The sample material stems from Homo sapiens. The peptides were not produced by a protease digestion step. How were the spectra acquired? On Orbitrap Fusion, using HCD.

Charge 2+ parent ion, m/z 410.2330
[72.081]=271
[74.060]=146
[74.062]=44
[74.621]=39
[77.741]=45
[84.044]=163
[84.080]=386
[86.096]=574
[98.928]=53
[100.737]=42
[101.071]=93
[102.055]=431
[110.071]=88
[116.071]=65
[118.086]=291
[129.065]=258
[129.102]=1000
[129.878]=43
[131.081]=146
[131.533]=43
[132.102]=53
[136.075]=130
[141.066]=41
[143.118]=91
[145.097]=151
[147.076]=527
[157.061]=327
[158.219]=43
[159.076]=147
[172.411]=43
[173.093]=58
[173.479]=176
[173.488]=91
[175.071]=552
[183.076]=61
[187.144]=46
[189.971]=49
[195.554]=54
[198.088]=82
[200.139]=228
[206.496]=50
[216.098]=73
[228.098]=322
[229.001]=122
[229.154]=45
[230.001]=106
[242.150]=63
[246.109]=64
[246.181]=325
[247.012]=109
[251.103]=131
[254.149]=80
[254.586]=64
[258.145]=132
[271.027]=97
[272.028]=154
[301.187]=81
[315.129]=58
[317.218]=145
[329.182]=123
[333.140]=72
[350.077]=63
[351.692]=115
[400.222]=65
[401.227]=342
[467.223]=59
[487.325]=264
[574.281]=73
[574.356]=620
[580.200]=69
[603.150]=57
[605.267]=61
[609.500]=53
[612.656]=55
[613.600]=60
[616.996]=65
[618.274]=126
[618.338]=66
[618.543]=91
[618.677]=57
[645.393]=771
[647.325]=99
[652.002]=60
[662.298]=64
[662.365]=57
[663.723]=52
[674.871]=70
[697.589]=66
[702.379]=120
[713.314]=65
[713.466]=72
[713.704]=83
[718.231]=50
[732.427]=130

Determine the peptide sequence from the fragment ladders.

The uncharged mass of the precursor at m/z 410.2330 (2+) is 818.451 Da.

y ladder, starting at 19.018 for water plus a proton, read from the C-terminus:
y1 118.086: +99.068 = V
y2 246.181: +128.095 = K
y3 317.218: +71.037 = A
y5 487.325: +170.107 = possibly A + V, or G + L/I (order not shown)
y6 574.356: +87.031 = S
y7 645.393: +71.037 = A
y8 732.427: +87.034 = S
MH+ minus the last y ion: 87.03 = S

In the b series, reading runs from the N-terminus and begins at a proton (1.007):
b2 175.071: +174.064 = possibly A + C, or S + S (order not shown)
b3 246.109: +71.038 = A
b4 333.140: +87.031 = S
b(n) 574.281: +241.141 = possibly L/I + Q (order not shown)
b(n) 702.379: +128.098 = K
From the last b ion to the whole peptide (MH+ - H2O): 99.07 = V

Sequence with mass gaps: SSAS<170.107>AKV.

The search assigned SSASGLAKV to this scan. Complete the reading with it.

GL weighs 170.106, for the gap of 170.107.
Calculated mass 818.450 Da; observed 818.451 Da.

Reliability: almost certain
Assignments: y7 (645.393); y6 (574.356); Imm-L/I (86.096); b2 (175.071); a2 (147.076); Imm-K-NH3 (84.080); precursor-H2O^2 (401.227); b2-H2O (157.061); y2 (246.181); b3-H2O (228.098); y1 (118.086); Imm-V (72.081); y5 (487.325); int AK (200.139); int SA (159.076); int SA-CO (131.081); y3 (317.218); int SGL (258.145); y8 (732.427); int ASGL (329.182); b8 (702.379); b8^2 (351.692); int ASG-H2O (198.088); b7 (574.281); int ASG (216.098); b4 (333.140); b3 (246.109); int GLA (242.150); b4-H2O (315.129); y2-NH3 (229.154); int SA-H2O (141.066)